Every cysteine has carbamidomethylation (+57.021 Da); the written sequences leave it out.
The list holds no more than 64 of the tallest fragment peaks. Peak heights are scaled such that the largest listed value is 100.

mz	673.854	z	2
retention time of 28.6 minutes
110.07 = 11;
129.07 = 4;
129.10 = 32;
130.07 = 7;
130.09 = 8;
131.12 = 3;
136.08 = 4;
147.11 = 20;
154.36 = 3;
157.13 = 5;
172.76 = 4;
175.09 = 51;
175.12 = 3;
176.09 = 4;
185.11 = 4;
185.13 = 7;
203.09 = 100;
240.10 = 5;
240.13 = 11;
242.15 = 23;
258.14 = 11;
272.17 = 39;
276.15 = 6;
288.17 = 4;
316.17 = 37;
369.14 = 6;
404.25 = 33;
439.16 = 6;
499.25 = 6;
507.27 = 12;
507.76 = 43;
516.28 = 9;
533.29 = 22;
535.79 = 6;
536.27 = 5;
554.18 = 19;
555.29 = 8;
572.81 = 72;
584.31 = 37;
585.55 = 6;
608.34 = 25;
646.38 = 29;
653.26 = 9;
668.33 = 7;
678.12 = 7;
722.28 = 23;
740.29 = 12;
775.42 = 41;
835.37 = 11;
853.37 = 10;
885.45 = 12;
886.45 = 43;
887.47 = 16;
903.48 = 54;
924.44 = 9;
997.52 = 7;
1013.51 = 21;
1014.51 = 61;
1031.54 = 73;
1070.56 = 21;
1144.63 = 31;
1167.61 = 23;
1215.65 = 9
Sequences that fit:
#1 MAIQQELEKEK (prob. 99%)
Modifications: none
Elemental formula: C57H99N15O20S
Observed mass: 1345.693 Da
Residues whose order the peaks leave open: none
Peaks accounted for: y1-H2O = 129.10, y1-NH3 = 130.09, y1 = 147.11, internal AI-CO = 157.13, a2 = 175.09, internal AI = 185.13, b2 = 203.09, internal IQ = 242.15, y2-H2O = 258.14, y2 = 276.15, a3 = 288.17, b3 = 316.17, y3 = 404.25, internal IQQE = 499.25, y8-H2O^2 = 507.27, y8-NH3^2 = 507.76, y8^2 = 516.28, y4 = 533.29, b9^2 = 536.27, y9^2 = 572.81, y10^2 = 608.34, y5 = 646.38, y6 = 775.42, y7-H2O = 885.45, y7-NH3 = 886.45, y7 = 903.48, y8-H2O = 1013.51, y8-NH3 = 1014.51, y8 = 1031.54, y9 = 1144.63, y10 = 1215.65

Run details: Sample origin: Homo sapiens. Which fragmentation method? HCD.